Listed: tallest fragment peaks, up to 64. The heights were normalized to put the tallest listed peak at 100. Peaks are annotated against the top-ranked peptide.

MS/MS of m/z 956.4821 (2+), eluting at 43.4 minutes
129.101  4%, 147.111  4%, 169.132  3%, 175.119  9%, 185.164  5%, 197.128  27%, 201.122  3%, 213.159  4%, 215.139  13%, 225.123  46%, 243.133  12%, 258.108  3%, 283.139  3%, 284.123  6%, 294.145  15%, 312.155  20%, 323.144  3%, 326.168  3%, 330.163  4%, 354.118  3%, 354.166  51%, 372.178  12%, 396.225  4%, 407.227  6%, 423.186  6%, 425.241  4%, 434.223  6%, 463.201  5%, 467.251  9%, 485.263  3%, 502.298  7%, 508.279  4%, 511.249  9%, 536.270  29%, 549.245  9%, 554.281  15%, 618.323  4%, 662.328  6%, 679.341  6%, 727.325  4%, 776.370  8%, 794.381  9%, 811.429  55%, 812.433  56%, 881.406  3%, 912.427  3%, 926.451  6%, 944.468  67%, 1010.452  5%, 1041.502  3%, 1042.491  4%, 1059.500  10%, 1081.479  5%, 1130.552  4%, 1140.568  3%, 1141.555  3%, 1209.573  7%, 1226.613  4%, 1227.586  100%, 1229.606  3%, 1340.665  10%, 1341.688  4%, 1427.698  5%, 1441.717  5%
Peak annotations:
147.11: y1
434.22: y4
549.25: y5
662.33: y6
776.37: y7
944.47: y9
1059.50: y10
1130.55: y11
1227.59: y12
1340.67: y13
1427.70: y14
243.13: b2
372.18: b3
485.26: b4
129.10: y1-H2O
201.12: y2-NH3
330.16: y3-NH3
926.45: y9-H2O
1041.50: y10-H2O
1209.57: y12-H2O
225.12: b2-H2O
354.17: b3-H2O
467.25: b4-H2O
554.28: b5-H2O
215.14: a2
283.14: int(PAN)
284.12: int(PAD)
396.23: int(PANL)
511.25: int(PANLD)
Ranked matches:
1. [+42.0106]-TVELSIPADPANLDSEAK [0.85]
2. anything else [0.15]
Modified residues: acetylation on the N-terminus
Formula: C82H134N20O32
Precursor error: +1.2 ppm
Matched intensity: 57%
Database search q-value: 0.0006
Observed mass: 1910.950 Da
Residues the ladder does not order: T1-V2, P10-A11, S15-A17

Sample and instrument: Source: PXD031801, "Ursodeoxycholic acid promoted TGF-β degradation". Sampled organism(s): Mus musculus. Experimental condition: strain: HEK293T; material: immunoprecipitate from cells. Protease used: trypsin. For these measurements the instrument was Orbitrap Fusion Lumos and fragmentation was done by HCD.